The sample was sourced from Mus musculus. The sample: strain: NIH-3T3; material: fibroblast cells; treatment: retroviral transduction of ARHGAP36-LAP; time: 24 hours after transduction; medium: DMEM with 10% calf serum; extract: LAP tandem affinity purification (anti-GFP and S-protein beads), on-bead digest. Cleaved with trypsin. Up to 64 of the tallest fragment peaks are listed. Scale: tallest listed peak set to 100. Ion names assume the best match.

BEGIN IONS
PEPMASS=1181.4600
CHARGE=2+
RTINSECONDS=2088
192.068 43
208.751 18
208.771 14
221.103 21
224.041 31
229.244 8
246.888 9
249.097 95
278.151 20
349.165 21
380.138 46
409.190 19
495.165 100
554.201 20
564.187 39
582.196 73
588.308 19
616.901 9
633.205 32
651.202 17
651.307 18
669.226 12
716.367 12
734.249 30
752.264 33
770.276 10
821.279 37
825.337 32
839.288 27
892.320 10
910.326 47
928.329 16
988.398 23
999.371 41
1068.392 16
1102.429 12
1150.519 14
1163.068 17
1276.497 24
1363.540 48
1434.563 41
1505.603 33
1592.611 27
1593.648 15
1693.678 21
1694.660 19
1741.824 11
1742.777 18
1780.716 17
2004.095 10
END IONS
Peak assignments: [(278.151, "y2"), (409.190, "y3"), (651.307, "y5"), (825.337, "y6"), (988.398, "y7"), (1102.429, "y8"), (1276.497, "y10"), (1363.540, "y11"), (1434.563, "y12"), (1505.603, "y13"), (1592.611, "y14"), (1693.678, "y15"), (1780.716, "y16"), (249.097, "b2"), (380.138, "b3"), (495.165, "b4"), (582.196, "b5"), (669.226, "b6"), (770.276, "b7"), (928.329, "b9"), (999.371, "b10"), (564.187, "b5-H2O"), (651.202, "b6-H2O"), (752.264, "b7-H2O"), (839.288, "b8-H2O"), (910.326, "b9-H2O"), (1068.392, "b11-H2O"), (221.103, "a2"), (554.201, "a5")]
Ranking:
1. [Gln->pyro-Glu]-QHMDSSTSAASSSNYC[Propionamide]NQMMK (confident, 99%)
Molecular formula: C92H144N28O37S4
Theoretical neutral mass: 2360.9130 Da
Precursor mass error: -3.2 ppm
Matched intensity: 70%
Cleavages seen: 16 of 20
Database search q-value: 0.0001